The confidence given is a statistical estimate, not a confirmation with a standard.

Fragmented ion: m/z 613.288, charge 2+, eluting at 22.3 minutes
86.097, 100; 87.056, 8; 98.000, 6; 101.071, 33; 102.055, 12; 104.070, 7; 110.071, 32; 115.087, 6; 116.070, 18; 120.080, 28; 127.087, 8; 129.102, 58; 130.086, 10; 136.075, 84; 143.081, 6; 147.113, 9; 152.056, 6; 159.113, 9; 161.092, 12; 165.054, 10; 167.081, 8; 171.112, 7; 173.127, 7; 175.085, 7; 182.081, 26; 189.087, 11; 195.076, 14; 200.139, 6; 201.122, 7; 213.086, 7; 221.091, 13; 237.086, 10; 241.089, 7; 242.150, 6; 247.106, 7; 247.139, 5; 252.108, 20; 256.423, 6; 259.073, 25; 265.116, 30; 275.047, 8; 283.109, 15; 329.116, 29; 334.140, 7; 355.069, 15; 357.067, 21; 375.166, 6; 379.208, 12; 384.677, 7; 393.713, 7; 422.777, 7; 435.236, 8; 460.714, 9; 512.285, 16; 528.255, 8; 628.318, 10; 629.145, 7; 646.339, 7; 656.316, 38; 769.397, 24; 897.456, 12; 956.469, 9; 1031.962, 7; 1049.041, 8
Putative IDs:
1. LQHNYIQM[Oxidation]Y, probability 0.99
Mods: oxidation on M8
Chemical formula: C55H80N14O16S
Matched intensity: 46%
Backbone bonds with an ion: 6 of 8
Order not fixed by the main ion series: L1-Q2, N4-Y5
Interpreted peaks:
86.097 L/I immonium
136.075 Y immonium
656.316 b5
101.071 Q immonium
110.071 H immonium
265.116 y2-CH4SO
329.116 y2
182.081 y1
769.397 b6
379.208 b3
897.456 b7
628.318 a5
87.056 N immonium
528.255 internal-HNYI
242.150 b2

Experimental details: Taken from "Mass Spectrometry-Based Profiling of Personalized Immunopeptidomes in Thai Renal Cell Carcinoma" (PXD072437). Material from Homo sapiens was analysed. Sample details: material: kidney tumour tissue; clinical group: renal cell carcinoma; extract: HLA class I immunopeptides (W6/32 immunoprecipitation); fraction: 3. Note that the peptides were measured with no protease digestion. Run on Q Exactive HF.